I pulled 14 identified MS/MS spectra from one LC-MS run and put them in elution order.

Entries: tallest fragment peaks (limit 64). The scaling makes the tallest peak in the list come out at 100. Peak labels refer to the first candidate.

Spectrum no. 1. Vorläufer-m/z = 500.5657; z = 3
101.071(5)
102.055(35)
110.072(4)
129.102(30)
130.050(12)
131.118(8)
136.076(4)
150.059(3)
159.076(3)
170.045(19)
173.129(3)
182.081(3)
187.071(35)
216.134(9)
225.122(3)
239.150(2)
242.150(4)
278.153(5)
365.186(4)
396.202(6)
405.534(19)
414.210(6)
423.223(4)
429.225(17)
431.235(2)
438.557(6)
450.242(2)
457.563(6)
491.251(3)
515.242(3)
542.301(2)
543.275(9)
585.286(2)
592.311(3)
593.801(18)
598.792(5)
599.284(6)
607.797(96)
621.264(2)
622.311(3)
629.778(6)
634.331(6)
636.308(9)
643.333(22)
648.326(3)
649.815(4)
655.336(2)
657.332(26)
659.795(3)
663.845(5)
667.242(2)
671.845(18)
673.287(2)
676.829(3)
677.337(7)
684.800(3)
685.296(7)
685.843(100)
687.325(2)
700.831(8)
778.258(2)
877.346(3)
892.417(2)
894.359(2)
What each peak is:
101.071,Imm-Q
110.072,Imm-H
150.059,y1+
225.122,b2-NH3+
242.150,b2+
278.153,y2+
365.186,y3+
515.242,y9++
592.311,y5+
621.264,y11-NH3++
629.778,y11++
684.800,y12-H2O++
685.296,y12-NH3++
892.417,y8+
Proposed peptides:
* LQNDHNADVQSKM, probability 0.90
Calculated mass: 1498.6834 Da
Error: -5.4 ppm
Share of listed intensity explained: 8%
Specificity: one end was not made by the enzyme

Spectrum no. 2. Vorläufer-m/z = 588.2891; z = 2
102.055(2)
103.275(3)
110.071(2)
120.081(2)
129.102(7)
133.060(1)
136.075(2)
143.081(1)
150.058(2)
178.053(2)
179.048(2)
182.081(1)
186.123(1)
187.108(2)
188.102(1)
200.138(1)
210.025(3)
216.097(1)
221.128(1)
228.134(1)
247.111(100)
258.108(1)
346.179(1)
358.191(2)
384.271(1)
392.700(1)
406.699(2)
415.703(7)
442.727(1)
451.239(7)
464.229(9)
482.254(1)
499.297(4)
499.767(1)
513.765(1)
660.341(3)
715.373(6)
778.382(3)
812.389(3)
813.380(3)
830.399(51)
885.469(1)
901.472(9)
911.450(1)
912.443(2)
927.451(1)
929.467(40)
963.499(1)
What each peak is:
102.055,Imm-E
150.058,y1+
247.111,y2+
346.179,y3+
358.191,b6++
384.271,b3+
406.699,b7-H2O++
415.703,b7++
499.297,b4+
513.765,b9++
715.373,b6+
812.389,b7-H2O+
813.380,b7-NH3+
830.399,b7+
901.472,a8+
911.450,b8-H2O+
912.443,b8-NH3+
929.467,b8+
Proposed peptides:
* RVKDSEDVPM, probability 0.85
* RVKDTDDVPM, probability 0.05
The fragments do not clearly separate these candidates.
Calculated mass: 1174.5652 Da
Error: -1.3 ppm
Share of listed intensity explained: 78%

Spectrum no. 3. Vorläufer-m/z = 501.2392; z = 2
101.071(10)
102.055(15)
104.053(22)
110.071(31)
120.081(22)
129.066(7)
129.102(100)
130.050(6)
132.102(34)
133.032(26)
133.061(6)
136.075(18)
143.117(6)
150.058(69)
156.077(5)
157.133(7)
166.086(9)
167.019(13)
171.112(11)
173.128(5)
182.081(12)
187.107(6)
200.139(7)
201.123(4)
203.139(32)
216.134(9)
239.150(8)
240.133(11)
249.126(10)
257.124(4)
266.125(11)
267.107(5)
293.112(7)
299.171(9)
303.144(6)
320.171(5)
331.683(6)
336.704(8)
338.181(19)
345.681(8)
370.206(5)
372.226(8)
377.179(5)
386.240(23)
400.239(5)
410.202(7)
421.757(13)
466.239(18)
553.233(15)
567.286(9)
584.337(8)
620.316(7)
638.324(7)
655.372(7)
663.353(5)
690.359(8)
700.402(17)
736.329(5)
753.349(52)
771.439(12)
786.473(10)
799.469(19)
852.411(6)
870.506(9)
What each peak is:
101.071,Imm-Q
104.053,Imm-M
110.071,Imm-H
150.058,y1+
173.128,a2+
201.123,b2+
249.126,y2+
320.171,b3-H2O+
338.181,b3+
377.179,b7++
466.239,b4+
567.286,b5+
620.316,b6-H2O+
638.324,b6+
736.329,b7-NH3+
753.349,b7+
852.411,b8+
Proposed peptides:
* SLHQTADVM, probability 0.99
Calculated mass: 1000.4648 Da
Error: -0.9 ppm
Share of listed intensity explained: 32%
Specificity: one end was not made by the enzyme

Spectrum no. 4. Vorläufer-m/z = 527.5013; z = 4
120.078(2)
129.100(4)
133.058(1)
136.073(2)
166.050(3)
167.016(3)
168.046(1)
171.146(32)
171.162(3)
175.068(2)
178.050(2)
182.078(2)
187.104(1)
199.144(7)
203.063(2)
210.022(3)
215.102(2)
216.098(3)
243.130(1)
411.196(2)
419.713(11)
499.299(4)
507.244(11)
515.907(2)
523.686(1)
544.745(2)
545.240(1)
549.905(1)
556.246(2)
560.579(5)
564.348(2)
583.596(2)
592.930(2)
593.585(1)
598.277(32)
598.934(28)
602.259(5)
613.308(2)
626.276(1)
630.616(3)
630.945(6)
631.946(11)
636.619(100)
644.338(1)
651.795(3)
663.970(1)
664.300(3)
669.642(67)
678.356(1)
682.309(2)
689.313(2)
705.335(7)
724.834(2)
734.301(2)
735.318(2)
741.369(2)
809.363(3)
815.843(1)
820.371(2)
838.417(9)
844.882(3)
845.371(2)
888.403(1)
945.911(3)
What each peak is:
199.144,b2+
215.102,internal-VD
243.130,y2-H2O+
507.244,y11+++
598.277,y14+++
636.619,y15+++
669.642,y16+++
682.309,y10++
705.335,y5+
809.363,y12-NH3++
844.882,y13-NH3++
845.371,b14++
888.403,y14-NH3++
945.911,y15-NH3++
Proposed peptides:
* VVDSADRQRMQDC[Carbamidomethyl]QREL picked at isotope +1, probability 0.99
Calculated mass: 2104.9742 Da
Share of listed intensity explained: 56%

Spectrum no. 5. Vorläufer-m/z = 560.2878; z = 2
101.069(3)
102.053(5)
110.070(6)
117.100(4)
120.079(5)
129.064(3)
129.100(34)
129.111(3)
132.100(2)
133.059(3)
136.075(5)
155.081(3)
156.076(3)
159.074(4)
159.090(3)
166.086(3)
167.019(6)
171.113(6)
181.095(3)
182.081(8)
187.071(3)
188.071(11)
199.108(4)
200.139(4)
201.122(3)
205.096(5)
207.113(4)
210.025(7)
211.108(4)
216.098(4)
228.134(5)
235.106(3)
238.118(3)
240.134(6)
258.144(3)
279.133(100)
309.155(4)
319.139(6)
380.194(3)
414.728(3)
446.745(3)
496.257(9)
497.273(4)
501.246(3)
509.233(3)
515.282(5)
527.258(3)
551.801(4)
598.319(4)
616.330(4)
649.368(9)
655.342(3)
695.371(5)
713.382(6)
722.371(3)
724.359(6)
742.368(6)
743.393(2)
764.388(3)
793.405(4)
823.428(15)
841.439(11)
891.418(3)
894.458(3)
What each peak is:
101.069,a2+
102.053,Imm-E
129.064,b2+
136.075,Imm-Y
155.081,internal-GP
171.113,internal-PT-CO
181.095,internal-PT-H2O
182.081,y1+
199.108,internal-PT
240.134,internal-EK-H2O
258.144,internal-EK
279.133,y2+
309.155,b4-H2O+
380.194,b5-H2O+
496.257,y9++
509.233,b6-H2O+
655.342,b7+
722.371,y6+
724.359,b8-H2O+
742.368,b8+
793.405,y7+
823.428,b9-H2O+
841.439,b9+
894.458,y8+
Proposed peptides:
* AGPTAEKSVPY, probability 0.99
Calculated mass: 1118.5608 Da
Error: +0.2 ppm
Share of listed intensity explained: 52%
Specificity: one end was not made by the enzyme

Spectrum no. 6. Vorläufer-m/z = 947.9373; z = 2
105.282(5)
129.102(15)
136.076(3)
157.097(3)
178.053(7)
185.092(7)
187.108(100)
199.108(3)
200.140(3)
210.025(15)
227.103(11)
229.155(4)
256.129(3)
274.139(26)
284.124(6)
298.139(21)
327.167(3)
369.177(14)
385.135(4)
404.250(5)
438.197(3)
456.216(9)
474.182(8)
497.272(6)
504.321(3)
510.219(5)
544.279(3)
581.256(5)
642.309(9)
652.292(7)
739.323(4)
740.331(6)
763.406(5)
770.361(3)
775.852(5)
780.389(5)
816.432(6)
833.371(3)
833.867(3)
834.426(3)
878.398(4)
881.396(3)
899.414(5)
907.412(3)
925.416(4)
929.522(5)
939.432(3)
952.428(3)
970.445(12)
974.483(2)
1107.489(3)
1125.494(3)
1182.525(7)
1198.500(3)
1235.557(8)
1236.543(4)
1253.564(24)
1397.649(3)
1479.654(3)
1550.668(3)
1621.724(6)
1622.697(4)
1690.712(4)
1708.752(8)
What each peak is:
157.097,internal-SP-CO
185.092,internal-SP
187.108,y2+
199.108,internal-PE-CO
200.140,internal-AK
227.103,internal-PE
256.129,y3-H2O+
274.139,y3+
284.124,internal-APD
298.139,internal-PAE
327.167,y4-H2O+
369.177,internal-PAEA
385.135,b4-H2O+
474.182,b5+
510.219,internal-PDAPE
581.256,internal-PAEAPD
642.309,y7+
740.331,b15++
770.361,b8+
775.852,b16++
881.396,b9-H2O+
899.414,b9+
907.412,y10-H2O+
925.416,y10+
939.432,p-NH3++
952.428,b10-H2O+
970.445,b10+
1107.489,y12-H2O+
1125.494,y12+
1182.525,b12+
1235.557,b13-H2O+
1236.543,b13-NH3+
1253.564,b13+
1479.654,b15+
1621.724,b17+
1708.752,b18+
Proposed peptides:
* ESDAAKPAEAPDAPEAASPA, probability 0.99
Calculated mass: 1893.8592 Da
Error: +0.4 ppm
Share of listed intensity explained: 71%
Specificity: one end was not made by the enzyme

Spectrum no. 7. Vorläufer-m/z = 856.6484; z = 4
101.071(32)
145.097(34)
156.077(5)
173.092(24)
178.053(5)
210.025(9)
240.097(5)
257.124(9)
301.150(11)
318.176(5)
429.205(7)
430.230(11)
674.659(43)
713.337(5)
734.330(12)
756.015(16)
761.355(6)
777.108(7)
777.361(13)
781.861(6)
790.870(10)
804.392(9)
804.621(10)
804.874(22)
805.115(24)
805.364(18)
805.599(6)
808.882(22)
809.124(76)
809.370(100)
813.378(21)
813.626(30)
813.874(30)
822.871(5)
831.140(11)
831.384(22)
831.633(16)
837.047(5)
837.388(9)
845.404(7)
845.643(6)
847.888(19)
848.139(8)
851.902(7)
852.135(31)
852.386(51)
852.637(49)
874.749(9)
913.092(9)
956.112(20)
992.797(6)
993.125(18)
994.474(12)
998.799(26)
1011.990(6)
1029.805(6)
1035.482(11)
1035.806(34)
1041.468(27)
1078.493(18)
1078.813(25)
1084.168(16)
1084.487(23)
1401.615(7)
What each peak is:
101.071,Imm-Q
145.097,a2+
173.092,b2+
301.150,b3+
429.205,b4+
674.659,y16+++
756.015,y18+++
804.392,y13++
813.378,y26++++
813.626,y26++++ iso1
813.874,y26++++ iso2
831.140,y27++++
831.384,y27++++ iso1
831.633,y27++++ iso2
837.047,y20+++
837.388,y20+++ iso1
851.902,p-H2O++++
852.135,p-NH3++++
852.386,p-NH3++++ iso1
852.637,p-NH3++++ iso2
874.749,y21+++
913.092,y22+++
956.112,y23+++
998.799,y24+++
1041.468,y25+++
1084.168,y26+++
1401.615,b12+
Proposed peptides:
* TAQQQEDIKDEDEREARENVKREQDEAY picked at isotope +1, probability 0.85
Calculated mass: 3421.5618 Da
Share of listed intensity explained: 49%

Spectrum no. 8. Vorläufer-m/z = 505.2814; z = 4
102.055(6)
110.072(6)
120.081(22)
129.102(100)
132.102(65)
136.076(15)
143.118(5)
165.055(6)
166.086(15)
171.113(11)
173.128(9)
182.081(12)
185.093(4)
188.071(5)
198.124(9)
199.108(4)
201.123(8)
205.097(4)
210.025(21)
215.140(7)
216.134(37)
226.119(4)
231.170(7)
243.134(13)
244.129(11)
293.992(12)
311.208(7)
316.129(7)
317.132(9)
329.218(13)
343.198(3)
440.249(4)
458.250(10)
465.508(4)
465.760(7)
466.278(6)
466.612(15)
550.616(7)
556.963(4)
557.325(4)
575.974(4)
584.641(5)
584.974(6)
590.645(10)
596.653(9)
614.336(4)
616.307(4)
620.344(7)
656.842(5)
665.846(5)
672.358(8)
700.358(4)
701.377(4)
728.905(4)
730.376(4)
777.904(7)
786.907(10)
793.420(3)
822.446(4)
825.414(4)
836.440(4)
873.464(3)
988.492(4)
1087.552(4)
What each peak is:
102.055,Imm-E
132.102,y1+
198.124,b2-H2O+
199.108,b2-NH3+
216.134,b2+
231.170,y2+
311.208,b3-H2O+
329.218,b3+
343.198,internal-VDK
440.249,b4-H2O+
557.325,b5+
596.653,b16+++
672.358,b6+
728.905,b13++
793.420,b14++
836.440,y15-H2O++
Proposed peptides:
* SKIEVDKN[Deamidated]GKDLKETTVL, probability 0.90
Calculated mass: 2017.0943 Da
Error: +1.1 ppm
Share of listed intensity explained: 29%

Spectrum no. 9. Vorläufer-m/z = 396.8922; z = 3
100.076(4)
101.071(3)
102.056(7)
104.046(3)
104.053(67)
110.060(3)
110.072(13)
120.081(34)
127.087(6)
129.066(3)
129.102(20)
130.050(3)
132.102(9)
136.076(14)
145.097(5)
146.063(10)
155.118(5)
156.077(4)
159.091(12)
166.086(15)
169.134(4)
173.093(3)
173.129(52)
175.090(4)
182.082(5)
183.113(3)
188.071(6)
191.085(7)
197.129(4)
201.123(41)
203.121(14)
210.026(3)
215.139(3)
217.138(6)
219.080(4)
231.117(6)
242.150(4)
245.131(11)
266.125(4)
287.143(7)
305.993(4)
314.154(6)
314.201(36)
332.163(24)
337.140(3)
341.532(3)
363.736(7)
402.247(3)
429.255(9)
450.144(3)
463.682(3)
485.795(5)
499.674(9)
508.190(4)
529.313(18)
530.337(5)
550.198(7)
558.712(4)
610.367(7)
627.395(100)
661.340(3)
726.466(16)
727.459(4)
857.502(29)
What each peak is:
101.071,Imm-Q
104.053,Imm-M
129.066,y1-H2O+
130.050,y1-NH3+
169.134,internal-VP-CO
173.129,internal-SI-CO
183.113,internal-SI-H2O
191.085,a2+
197.129,internal-VP
201.123,internal-SI
203.121,internal-MV-CO
217.138,internal-IM-CO
219.080,b2+
231.117,internal-MV
245.131,internal-IM
314.154,b3-H2O+
314.201,y5++
332.163,b3+
363.736,y6++
402.247,y3+
429.255,y7++
485.795,y8++
529.313,y9++
530.337,y4+
610.367,y5-NH3+
627.395,y5+
726.466,y6+
857.502,y7+
Proposed peptides:
* MSIMVPKRVQ, probability 0.99
Calculated mass: 1187.6519 Da
Error: +2.4 ppm
Share of listed intensity explained: 67%
Specificity: one end was not made by the enzyme

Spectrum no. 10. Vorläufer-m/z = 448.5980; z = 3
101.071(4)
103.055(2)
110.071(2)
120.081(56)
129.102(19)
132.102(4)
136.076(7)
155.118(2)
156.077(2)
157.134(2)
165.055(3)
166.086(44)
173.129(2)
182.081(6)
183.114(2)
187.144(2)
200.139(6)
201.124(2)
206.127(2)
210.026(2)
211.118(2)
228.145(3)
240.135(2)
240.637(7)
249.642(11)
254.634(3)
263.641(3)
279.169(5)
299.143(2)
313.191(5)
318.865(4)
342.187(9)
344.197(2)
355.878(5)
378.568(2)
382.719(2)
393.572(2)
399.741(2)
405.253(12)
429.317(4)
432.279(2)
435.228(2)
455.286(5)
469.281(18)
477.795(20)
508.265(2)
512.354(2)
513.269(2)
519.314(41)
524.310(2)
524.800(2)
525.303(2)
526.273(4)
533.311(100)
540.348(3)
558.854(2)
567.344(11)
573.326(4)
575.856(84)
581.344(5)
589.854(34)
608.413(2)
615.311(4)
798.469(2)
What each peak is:
101.071,Imm-Q
120.081,Imm-F
166.086,y1+
173.129,internal-SL-CO
183.114,internal-SL-H2O
201.124,internal-SL
211.118,b2-NH3+
228.145,b2+
254.634,b5-H2O++
263.641,b5++
279.169,y2+
342.187,b3+
405.253,b7++
469.281,b8++
508.265,b5-H2O+
524.310,b9-H2O++
524.800,b9-NH3++
525.303,b9-NH3++ iso1
526.273,b5+
533.311,b9++
540.348,internal-LK[Trimethyl]QQ
581.344,b10-NH3++
589.854,b10++
Proposed peptides:
* ARNPSLK[Trimethyl]QQLF, probability 0.85
Calculated mass: 1342.7721 Da
Error: +0.0 ppm
Share of listed intensity explained: 52%

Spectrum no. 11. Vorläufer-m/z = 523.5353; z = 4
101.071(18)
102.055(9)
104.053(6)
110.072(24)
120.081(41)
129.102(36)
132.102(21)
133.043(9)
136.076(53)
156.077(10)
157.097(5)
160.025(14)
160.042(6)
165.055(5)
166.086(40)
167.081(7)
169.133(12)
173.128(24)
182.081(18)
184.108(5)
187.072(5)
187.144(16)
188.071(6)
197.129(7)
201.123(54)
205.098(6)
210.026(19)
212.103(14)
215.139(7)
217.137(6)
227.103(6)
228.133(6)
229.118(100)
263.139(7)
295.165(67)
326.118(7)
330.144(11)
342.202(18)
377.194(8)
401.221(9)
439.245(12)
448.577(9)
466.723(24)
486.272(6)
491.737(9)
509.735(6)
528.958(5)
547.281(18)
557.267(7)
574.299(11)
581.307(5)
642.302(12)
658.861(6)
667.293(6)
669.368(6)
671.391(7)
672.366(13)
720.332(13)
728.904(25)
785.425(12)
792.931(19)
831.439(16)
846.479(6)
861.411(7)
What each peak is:
101.071,Imm-Q
110.072,Imm-H
132.102,y1+
136.076,Imm-Y
295.165,y2+
448.577,b12+++
486.272,b13+++
528.958,b14+++
574.299,b10++
672.366,b12++
728.904,b13++
792.931,b14++
846.479,y7+
Proposed peptides:
* KLRSANPQDHPVIQPNYL picked at isotope +1, probability 0.90
Calculated mass: 2089.1069 Da
Share of listed intensity explained: 28%

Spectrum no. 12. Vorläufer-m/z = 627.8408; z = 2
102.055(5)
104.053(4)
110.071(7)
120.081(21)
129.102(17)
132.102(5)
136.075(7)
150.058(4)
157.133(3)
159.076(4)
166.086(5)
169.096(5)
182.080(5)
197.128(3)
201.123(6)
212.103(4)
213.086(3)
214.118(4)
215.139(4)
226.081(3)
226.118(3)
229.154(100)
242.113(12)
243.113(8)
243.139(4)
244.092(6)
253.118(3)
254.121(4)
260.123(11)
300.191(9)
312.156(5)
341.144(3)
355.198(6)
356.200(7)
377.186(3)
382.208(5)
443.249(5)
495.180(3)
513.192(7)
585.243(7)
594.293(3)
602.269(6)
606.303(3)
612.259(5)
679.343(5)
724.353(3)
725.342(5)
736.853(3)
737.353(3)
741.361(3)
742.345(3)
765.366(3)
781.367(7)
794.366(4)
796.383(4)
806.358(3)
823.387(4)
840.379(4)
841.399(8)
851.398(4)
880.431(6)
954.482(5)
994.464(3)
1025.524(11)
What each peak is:
132.102,y1+
229.154,y2+
300.191,y3+
341.144,internal-PQD
513.192,internal-PQDGD
612.259,internal-PQDGDV
823.387,b8-H2O+
841.399,b8+
954.482,b9+
1025.524,b10+
Proposed peptides:
* TKPQDGDVIAPL picked at isotope +1, probability 0.90
Calculated mass: 1252.6663 Da
Share of listed intensity explained: 36%

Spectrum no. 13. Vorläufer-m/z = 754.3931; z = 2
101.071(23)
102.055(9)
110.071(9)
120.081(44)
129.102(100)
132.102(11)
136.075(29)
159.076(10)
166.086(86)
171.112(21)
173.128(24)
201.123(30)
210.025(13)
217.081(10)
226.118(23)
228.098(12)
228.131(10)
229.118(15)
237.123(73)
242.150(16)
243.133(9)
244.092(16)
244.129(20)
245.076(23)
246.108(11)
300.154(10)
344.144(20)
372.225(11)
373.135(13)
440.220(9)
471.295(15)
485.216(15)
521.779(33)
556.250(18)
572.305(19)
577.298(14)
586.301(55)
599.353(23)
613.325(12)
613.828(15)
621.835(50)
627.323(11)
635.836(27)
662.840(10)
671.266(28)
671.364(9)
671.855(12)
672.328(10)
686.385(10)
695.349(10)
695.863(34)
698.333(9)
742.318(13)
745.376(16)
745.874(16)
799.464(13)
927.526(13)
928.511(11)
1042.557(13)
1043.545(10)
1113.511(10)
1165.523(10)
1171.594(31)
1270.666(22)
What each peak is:
101.071,Imm-Q
102.055,Imm-E
120.081,Imm-F
166.086,y1+
171.112,internal-VA
173.128,internal-SL-CO
201.123,internal-SL
217.081,internal-DE-CO
226.118,b2-H2O+
229.118,internal-EV
237.123,y2+
242.150,internal-LQ
244.092,internal-QD
244.129,b2+
245.076,internal-DE
300.154,internal-EVA
344.144,internal-DEV
372.225,b3+
373.135,internal-QDE
471.295,b4+
521.779,b9++
577.298,b10-H2O++
586.301,b10++
599.353,b5+
627.323,b11-NH3++
635.836,b11++
662.840,b12-NH3++
671.364,b12++
686.385,b6+
745.376,p-NH3++
745.874,p-NH3++ iso1
799.464,b7+
927.526,b8+
1042.557,b9+
1171.594,b10+
1270.666,b11+
Proposed peptides:
* DKKVQSLQDEVAF picked at isotope +1, probability 0.99
Calculated mass: 1505.7726 Da
Share of listed intensity explained: 62%

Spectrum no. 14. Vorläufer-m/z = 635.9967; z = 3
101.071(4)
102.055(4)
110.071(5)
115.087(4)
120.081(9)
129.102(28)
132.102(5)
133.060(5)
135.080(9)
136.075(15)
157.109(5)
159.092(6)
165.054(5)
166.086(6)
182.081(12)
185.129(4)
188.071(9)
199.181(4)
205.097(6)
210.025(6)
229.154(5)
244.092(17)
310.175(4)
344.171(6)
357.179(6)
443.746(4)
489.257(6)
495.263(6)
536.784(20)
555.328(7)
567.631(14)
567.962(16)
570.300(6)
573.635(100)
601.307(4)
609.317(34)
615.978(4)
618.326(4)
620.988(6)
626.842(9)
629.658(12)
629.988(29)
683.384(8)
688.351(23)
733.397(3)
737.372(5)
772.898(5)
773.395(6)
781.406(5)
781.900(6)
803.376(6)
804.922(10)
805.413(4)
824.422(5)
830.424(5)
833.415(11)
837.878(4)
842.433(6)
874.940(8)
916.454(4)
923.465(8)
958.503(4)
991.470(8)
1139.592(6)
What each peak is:
101.071,Imm-Q
136.075,Imm-Y
159.092,Imm-W
205.097,y1+
344.171,y2-NH3+
489.257,y4+
495.263,b8++
536.784,y9++
555.328,b5+
609.317,b10++
629.658,p-H2O+++
629.988,p-NH3+++
688.351,y6+
737.372,b13++
772.898,b14++
773.395,b14++ iso1
803.376,y7+
824.422,y14++
833.415,b7+
842.433,b15-NH3++
874.940,y15++
916.454,y8+
Proposed peptides:
* RTSPLYDRLDAQGARW picked at isotope +1, probability 0.99
Calculated mass: 1903.9653 Da
Share of listed intensity explained: 37%

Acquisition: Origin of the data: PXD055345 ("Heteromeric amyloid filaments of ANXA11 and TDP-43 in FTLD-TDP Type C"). The sample was taken from Homo sapiens. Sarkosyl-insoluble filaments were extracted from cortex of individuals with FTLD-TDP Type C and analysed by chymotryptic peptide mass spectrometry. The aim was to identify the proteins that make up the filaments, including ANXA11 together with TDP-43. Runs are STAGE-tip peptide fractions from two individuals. Recorded for this sample: material: prefrontal cortex, sarkosyl-insoluble filament extract; clinical group: FTLD-TDP type C; extract: sarkosyl-insoluble, chymotrypsin digest; fraction: 1. The protease here was chymotrypsin. Precursors were fragmented using HCD; instrument: Q Exactive Plus.